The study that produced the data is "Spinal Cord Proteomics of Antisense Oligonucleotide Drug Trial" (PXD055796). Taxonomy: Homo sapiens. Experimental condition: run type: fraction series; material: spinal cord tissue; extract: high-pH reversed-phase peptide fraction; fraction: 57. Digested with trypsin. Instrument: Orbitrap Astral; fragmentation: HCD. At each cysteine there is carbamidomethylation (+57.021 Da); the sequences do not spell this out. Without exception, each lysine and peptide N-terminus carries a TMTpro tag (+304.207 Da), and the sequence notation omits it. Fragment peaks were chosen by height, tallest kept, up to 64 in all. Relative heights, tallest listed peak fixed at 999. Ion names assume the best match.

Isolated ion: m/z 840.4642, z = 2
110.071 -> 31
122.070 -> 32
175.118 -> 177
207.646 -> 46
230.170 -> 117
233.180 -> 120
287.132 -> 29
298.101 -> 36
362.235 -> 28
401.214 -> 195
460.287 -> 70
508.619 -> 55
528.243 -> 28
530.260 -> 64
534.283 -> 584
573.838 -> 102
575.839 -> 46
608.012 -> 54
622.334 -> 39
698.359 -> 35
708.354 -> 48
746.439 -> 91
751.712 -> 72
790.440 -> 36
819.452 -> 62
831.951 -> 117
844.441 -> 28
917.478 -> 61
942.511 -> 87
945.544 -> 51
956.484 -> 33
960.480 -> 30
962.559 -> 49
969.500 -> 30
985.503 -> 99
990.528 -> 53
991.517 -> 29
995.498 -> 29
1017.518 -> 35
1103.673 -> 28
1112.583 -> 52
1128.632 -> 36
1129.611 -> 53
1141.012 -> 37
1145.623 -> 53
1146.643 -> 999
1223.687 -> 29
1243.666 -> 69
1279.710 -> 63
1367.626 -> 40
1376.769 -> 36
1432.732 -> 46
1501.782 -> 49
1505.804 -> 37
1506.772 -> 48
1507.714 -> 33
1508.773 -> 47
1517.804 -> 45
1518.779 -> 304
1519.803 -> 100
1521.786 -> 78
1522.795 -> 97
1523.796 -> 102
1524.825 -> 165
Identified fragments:
175.118	y1
401.214	y3
530.260	y4
962.559	y5
1146.643	y7
362.235	b1
534.283	b3
575.839	b6 2+
1279.710	b7
1376.769	b8
1505.804	b9
287.132	y2-NH3
1128.632	y7-H2O
1129.611	y7-NH3
1243.666	y8-H2O
622.334	y8-H2O 2+
831.951	precursor-NH3 2+
746.439	internal PSKE
Match: GGDPSKEPER (99%)
Monoisotopic mass: 1678.9135 Da; Precursor mass error: +0.2 ppm; Matched intensity: 49%; Cleavages seen: 7 of 9; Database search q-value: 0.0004; Protein match: NADH dehydrogenase [ubiquinone] 1 beta subcomplex subunit 8, mitochondrial (NDUFB8, O95169); Location: 171-180; Taxon: Homo sapiens; Neutral mass: 1678.914 Da